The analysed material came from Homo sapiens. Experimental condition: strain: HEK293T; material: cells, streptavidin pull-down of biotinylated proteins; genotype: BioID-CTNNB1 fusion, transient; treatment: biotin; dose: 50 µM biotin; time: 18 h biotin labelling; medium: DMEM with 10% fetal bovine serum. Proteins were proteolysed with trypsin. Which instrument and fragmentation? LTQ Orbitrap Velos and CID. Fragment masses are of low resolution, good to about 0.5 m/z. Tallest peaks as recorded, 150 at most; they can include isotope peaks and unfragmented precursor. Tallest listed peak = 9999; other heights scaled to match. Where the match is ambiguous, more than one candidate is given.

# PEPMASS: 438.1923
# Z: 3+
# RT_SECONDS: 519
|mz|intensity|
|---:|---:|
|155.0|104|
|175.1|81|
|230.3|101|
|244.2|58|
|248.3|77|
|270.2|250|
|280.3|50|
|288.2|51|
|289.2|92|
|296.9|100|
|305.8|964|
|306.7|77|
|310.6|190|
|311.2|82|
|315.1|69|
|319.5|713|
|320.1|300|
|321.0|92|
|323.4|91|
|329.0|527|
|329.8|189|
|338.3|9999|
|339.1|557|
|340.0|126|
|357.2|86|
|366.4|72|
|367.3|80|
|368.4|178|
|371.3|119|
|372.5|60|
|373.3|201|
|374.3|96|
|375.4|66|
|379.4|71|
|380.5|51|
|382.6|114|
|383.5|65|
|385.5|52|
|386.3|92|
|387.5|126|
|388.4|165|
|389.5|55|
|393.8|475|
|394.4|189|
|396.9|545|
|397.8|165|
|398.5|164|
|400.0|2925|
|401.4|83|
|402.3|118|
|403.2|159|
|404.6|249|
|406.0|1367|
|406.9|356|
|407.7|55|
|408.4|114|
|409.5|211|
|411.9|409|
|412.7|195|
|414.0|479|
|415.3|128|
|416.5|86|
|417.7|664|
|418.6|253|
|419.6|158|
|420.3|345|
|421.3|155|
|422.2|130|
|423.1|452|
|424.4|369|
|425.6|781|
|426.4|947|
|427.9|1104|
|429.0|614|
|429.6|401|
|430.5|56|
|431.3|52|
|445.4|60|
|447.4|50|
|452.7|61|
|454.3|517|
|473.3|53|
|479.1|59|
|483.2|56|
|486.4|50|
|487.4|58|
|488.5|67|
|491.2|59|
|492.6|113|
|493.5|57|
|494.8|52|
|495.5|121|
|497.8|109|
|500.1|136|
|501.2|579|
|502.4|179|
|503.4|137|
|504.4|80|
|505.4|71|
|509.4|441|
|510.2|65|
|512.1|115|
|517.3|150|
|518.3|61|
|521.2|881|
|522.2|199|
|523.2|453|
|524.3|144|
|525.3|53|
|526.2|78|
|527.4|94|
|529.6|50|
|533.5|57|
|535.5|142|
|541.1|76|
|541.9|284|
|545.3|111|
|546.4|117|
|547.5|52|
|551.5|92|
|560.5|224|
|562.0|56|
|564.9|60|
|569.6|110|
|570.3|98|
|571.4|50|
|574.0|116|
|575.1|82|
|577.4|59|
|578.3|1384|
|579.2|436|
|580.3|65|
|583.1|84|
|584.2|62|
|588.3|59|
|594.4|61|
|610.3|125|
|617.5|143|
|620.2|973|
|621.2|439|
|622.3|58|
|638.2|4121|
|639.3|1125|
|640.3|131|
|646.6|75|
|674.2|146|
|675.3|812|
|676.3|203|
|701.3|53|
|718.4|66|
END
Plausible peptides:
* DGRGDHPGDSGSR | confident, 99%
PTMs: none | Calculated monoisotopic mass: 1311.5552 Da | Mass error: -0.1 ppm | Share of listed intensity explained: 50% | Backbone bonds with an ion: 6 of 12 | Taxon: Homo sapiens | Neutral mass: 1311.555 Da | Residues whose order the peaks leave open: G2-D5, S10-R13
What each peak is:
ion	m/z
y7++	338.3
y12+++	400.0
b9++	454.3
b5	501.2
b5 M+1	502.4
y5	521.2
y5 M+1	522.2
y6	578.3
y6 M+1	579.2
b6-H2O	620.2
b6-H2O M+1	621.2
b6	638.2
b6 M+1	639.3
y7	675.3
y7 M+1	676.3